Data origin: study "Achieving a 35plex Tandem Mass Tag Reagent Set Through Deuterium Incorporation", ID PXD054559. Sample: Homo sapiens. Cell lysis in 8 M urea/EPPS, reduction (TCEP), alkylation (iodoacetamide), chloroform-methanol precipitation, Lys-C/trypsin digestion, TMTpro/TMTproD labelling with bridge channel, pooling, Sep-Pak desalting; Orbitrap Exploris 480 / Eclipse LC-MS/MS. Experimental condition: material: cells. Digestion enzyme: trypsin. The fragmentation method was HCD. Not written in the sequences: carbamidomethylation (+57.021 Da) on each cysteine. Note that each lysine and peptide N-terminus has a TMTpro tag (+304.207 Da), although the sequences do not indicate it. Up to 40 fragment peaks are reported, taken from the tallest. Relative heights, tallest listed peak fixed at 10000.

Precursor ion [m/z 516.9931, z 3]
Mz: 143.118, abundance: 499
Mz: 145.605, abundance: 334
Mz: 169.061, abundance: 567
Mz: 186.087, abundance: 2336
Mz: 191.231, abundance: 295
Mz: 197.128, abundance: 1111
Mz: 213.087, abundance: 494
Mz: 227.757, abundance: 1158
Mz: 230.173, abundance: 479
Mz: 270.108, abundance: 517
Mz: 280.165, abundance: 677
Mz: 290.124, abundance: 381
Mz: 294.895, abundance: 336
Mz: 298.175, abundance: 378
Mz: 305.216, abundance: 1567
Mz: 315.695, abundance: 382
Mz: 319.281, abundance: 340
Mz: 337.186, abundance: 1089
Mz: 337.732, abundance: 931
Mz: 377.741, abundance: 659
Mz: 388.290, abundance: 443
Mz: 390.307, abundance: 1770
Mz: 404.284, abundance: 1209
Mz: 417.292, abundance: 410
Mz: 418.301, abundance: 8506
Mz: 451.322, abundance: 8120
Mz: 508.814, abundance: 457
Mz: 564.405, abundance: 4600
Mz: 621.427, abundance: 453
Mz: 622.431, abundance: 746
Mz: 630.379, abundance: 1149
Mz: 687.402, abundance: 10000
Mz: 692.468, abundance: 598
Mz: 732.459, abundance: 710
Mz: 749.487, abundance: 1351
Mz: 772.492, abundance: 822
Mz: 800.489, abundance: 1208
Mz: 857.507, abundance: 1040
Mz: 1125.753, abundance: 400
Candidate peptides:
1. LPDGIGQLK: very strong
Calculated monoisotopic mass: 1547.9532 Da | Mass error: +2.7 ppm | Matched intensity: 77% | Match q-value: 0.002 | Source protein: Protein scribble homolog (SCRIB, Q14160) | Protein positions: 258-266 | Protein's organism: Homo sapiens | Residues whose order the peaks leave open: P2-D3
Peak annotations:
- int. GQ, 186.087
- int. PD, 213.087
- int. PDG, 270.108
- cleaved tag, 305.216
- a1, 390.307
- b1, 418.301
- y1, 451.322
- y7-H2O^2+, 508.814
- y2, 564.405
- b3, 630.379
- b4, 687.402
- y3, 692.468
- y4-NH3, 732.459
- y4, 749.487
- a5, 772.492
- b5, 800.489
- b6, 857.507